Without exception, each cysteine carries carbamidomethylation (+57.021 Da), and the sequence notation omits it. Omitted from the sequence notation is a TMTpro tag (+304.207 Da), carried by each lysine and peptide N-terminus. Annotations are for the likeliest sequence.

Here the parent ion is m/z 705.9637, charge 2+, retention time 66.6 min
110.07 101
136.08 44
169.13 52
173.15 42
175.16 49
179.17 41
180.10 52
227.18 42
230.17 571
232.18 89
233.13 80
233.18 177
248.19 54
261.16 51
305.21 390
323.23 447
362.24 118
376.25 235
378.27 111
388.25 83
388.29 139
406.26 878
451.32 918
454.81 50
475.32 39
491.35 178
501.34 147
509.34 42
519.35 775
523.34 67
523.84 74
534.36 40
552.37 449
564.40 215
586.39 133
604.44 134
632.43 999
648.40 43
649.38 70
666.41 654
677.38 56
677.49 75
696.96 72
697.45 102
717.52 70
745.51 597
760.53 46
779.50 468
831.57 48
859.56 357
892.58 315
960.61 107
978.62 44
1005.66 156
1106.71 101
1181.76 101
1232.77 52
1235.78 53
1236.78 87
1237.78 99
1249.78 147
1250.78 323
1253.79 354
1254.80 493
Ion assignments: 451.32 y1 +K | 552.37 y2 +T | 666.41 y3 +N | 779.50 y4 +L | 892.58 y5 +L | 1005.66 y6 +I | 406.26 b1 +T | 519.35 b2 +I | 632.43 b3 +L | 745.51 b4 +L | 859.56 b5 +N | 960.61 b6 +T | 534.36 y2-H2O | 648.40 y3-H2O | 649.38 y3-NH3 | 501.34 b2-H2O | 378.27 a1 | 491.35 a2 | 604.44 a3 | 717.52 a4 | 831.57 a5 | 696.96 parent-H2O^2 | 697.45 parent-NH3^2 | 227.18 int(IL) | 305.21 whole tag
ID: TILLNTK, 0.99
Modified residues: only the fixed ones | Elemental formula: C52[13C]14H117N11[15N]4O17 | Precursor mass error: +1.8 ppm | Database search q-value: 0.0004 | Order taken from the database: none

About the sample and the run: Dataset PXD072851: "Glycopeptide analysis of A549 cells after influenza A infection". The sample: organism: Homo sapiens; influenza A virus; strain: A549; material: cells; fraction: F13. The proteins underwent trypsin digestion. MS2 fragmentation method: HCD.